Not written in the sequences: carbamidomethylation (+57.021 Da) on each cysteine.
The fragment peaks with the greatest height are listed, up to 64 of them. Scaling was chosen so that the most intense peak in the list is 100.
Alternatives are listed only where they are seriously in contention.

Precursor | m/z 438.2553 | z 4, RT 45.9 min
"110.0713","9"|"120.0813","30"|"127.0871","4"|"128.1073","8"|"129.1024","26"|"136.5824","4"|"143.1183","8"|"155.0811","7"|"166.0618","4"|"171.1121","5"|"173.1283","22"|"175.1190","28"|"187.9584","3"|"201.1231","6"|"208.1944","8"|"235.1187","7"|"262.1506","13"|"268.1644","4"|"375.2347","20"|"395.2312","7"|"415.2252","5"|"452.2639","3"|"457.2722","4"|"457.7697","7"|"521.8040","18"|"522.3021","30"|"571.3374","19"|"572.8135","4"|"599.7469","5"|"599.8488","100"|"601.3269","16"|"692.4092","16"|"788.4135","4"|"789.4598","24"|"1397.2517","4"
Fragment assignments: 175.1190 y1 +R | 262.1506 y2 +S | 375.2347 y3 +I | 522.3021 y4 +F | 692.4092 y6 +GI | 789.4598 y7 +P | 395.2312 y7++ | 201.1231 b2 +VT | 173.1283 a2 | 127.0871 internal PG-CO | 143.1183 internal GL-CO | 155.0811 internal PG | 171.1121 internal GL | 235.1187 internal PH | 268.1644 internal PGI | 110.0713 imm H | 120.0813 imm F
Sequences that fit: {"VTPHGLEKVPGIFISR": "90%"}
Formula: C81H132N22O21
Calculated mass: 1748.9937 Da
Mass error: -0.9 ppm
Matched intensity: 50%
Bond coverage: 7 of 15
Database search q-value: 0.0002
Neutral mass: 1748.992 Da

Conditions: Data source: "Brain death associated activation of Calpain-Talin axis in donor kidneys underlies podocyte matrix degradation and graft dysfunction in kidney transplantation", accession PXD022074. Derived from Homo sapiens. Recorded for this sample: run type: fraction series; material: kidney cortex biopsy, pooled; fraction: gel slice 14. Proteins were subjected to digestion with trypsin. The instrument in this experiment was Q Exactive HF.